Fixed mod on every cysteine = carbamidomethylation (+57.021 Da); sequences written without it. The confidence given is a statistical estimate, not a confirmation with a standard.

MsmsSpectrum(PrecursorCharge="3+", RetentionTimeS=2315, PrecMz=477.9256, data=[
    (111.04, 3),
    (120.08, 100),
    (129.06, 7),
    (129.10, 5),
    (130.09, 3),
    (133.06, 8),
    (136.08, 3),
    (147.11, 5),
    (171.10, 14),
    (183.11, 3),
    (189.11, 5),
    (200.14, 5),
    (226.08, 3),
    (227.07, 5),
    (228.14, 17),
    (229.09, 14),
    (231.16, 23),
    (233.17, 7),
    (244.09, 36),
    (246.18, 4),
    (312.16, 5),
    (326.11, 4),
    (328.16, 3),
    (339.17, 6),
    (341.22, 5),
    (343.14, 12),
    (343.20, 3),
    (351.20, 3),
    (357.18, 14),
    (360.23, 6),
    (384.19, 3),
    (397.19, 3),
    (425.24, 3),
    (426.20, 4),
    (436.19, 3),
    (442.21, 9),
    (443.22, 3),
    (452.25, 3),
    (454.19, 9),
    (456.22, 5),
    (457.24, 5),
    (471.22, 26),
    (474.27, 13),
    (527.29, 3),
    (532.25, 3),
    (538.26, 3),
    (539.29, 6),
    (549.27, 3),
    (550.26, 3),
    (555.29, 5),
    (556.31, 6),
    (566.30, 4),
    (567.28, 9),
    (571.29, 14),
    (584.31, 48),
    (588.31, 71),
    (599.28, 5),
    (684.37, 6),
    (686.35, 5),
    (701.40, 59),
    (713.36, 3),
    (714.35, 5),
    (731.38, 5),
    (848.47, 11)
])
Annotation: 147.11 = y1 +K; 246.18 = y2 +V; 360.23 = y3 +N; 474.27 = y4 +N; 588.31 = y5 +N; 701.40 = y6 +I; 351.20 = y6^2+; 848.47 = y7 +F; 244.09 = b2 +DQ; 357.18 = b3 +L; 471.22 = b4 +N; 584.31 = b5 +L; 731.38 = b6 +F; 129.10 = y1-18; 130.09 = y1-17; 343.20 = y3-17; 457.24 = y4-17; 571.29 = y5-17; 684.37 = y6-17; 226.08 = b2-18; 227.07 = b2-17; 339.17 = b3-18; 454.19 = b4-17; 566.30 = b5-18; 567.28 = b5-17; 713.36 = b6-18; 714.35 = b6-17; 556.31 = a5; 200.14 = int LN-28; 228.14 = int LN; 229.09 = int NN; 328.16 = int NNV; 341.22 = int LNL; 343.14 = int NNN; 442.21 = int NNNV; 456.22 = int INNN; 120.08 = Imm-F
First choice: DQLNLFINNNVK
Assignment confidence: near certain
Other possibilities: -
Modified residues: none; Formula: C63H102N18O20; Calculated monoisotopic mass: 1430.7518 Da; Protein's organism: Homo sapiens; Order not fixed by the main ion series: D1-Q2

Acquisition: Organism(s): Homo sapiens. Digestion: trypsin. The method of fragmentation was HCD.